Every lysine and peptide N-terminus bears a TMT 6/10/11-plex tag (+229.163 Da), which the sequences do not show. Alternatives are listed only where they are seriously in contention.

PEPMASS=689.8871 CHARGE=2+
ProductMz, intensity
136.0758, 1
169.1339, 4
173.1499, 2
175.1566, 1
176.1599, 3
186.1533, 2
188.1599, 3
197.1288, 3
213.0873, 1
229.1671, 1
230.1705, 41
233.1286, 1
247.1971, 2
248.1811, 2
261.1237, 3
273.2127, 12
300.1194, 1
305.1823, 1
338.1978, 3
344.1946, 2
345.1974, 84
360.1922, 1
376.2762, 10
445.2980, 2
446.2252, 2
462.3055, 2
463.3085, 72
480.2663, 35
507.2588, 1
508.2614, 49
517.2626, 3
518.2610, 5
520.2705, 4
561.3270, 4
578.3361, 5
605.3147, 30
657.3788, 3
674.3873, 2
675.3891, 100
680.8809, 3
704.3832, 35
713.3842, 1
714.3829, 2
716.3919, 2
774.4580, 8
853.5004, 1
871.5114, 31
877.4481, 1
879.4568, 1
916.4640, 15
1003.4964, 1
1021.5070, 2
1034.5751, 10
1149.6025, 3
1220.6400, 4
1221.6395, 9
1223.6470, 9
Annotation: 376.28 (y1 +K), 463.31 (y2 +S), 578.34 (y3 +D), 675.39 (y4 +P), 338.20 (y4++), 774.46 (y5 +V), 871.51 (y6 +P), 1034.58 (y7 +Y), 345.20 (b1 +D), 508.26 (b2 +Y), 605.31 (b3 +P), 704.38 (b4 +V), 916.46 (b6 +PD), 1003.50 (b7 +S), 445.30 (y2-H2O), 657.38 (y4-H2O), 853.50 (y6-H2O), 480.27 (a2), 680.88 (parent-H2O++), 169.13 (internal-PV-CO), 197.13 (internal-PV), 213.09 (internal-PD), 233.13 (internal-YP-CO), 261.12 (internal-YP), 300.12 (internal-PDS), 360.19 (internal-YPV), 136.08 (immonium Y), 230.17 (cleaved tag)
Peptide call: DYPVPDSK
Estimated confidence: confident
Not ruled out: -
Formula: C57[13C]8H101N11[15N]2O19
Mass error: +3.7 ppm
Share of listed intensity explained: 86%
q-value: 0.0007
Protein match: Probable cytochrome P450 6d5 (Cyp6d5, Q9VFP1)
Location: 390-397
Taxon: Drosophila melanogaster
Neutral mass: 1377.760 Da
Order taken from the database: none

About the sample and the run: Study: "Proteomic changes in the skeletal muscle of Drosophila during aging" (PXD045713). Species of origin: Drosophila melanogaster. Sample conditions: run type: fraction series; strain: w1118; material: thorax (skeletal muscle), male; mixed conditions: age 1 week and 8 weeks; fraction: 7. Enzyme used for proteolysis: trypsin. The peptide ions were fragmented by HCD; the mass spectrometer was Orbitrap Fusion.